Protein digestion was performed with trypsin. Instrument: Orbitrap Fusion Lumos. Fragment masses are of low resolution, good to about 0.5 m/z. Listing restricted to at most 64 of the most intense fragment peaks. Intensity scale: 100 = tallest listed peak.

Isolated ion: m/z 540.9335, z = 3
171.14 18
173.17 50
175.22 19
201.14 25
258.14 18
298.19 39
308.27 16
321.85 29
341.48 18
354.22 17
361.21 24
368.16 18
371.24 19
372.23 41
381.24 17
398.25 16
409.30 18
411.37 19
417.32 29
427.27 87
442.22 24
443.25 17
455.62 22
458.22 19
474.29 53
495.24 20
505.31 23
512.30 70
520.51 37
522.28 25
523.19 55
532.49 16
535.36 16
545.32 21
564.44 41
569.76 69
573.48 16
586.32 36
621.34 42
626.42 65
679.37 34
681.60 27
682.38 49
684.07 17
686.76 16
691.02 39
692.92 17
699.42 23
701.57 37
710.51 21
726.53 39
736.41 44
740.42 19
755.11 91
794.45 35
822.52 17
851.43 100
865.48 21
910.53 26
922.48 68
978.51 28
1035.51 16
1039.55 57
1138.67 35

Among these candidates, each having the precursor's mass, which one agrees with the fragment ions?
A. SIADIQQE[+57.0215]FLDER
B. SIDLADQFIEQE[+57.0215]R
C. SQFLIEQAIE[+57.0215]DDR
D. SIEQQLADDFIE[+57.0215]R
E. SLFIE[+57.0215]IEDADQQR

Chosen: D (SIEQQLADDFIE[+57.0215]R).

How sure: high
Fragment annotation: 173.17 [a2+], 175.22 [y1+], 201.14 [b2+], 361.21 [y2+], 417.32 [y6-H2O++], 458.22 [b4+], 474.29 [y3+], 535.36 [prec-H2O+++], 573.48 [y9-H2O++], 586.32 [b5+], 621.34 [y4+], 699.42 [b6+], 736.41 [y5+], 851.43 [y6+], 922.48 [y7+], 1035.51 [y8+]